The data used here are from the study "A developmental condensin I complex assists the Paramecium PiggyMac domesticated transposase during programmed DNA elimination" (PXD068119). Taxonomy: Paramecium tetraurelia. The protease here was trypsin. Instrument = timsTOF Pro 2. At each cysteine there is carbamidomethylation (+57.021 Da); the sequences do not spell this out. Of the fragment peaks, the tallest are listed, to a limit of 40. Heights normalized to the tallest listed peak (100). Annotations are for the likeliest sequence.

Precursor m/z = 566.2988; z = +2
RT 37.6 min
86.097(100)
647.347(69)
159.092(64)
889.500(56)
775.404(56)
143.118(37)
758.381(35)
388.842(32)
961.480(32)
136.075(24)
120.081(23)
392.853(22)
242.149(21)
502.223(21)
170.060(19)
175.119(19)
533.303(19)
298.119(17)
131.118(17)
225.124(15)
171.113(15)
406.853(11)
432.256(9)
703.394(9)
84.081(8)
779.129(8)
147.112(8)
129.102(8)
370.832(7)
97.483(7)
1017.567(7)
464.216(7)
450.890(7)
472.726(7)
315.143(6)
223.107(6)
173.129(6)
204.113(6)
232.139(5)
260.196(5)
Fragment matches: 175.119: y1 +R; 232.139: y2 +G; 432.256: y4 +SL; 533.303: y5 +T; 647.347: y6 +N; 775.404: y7 +Q; 961.480: y8 +W; 171.113: b2 +AV; 758.381: y7-NH3; 143.118: a2; 315.143: int WQ; 86.097: imm. L/I; 159.092: imm. W
Shortlist: {"AVWQNTSLGR": "50%", "AVWQNTSIGR": "50%"}
Precursor neutral mass: 1130.583 Da